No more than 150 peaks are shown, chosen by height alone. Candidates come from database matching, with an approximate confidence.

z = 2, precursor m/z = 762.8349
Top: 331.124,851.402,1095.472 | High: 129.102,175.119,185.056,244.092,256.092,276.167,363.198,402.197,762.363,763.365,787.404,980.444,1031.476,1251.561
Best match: DSAGVDEGM(ox)NGLSTR
Match confidence: firm
Calculated mass: 1523.6522 Da
Precursor mass error: +2.0 ppm
Matched intensity: 78%
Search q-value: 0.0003
Order taken from the database: D1-A3, G8-L12
Peak assignments: y_1 175.119; b_2-18 185.056; b_3-18 256.092; y_2 276.167; b_4 331.124; y_3 363.198; y_8-64 787.404; y_8 851.402; y_9 980.444; y_10-64 1031.476; y_10 1095.472; y_12 1251.561

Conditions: Experimental condition: material: biological traces on historical clothing; extract: SDS-PAGE single band, trypsin digest. The peptides result from digestion with trypsin. Which instrument? Orbitrap Astral.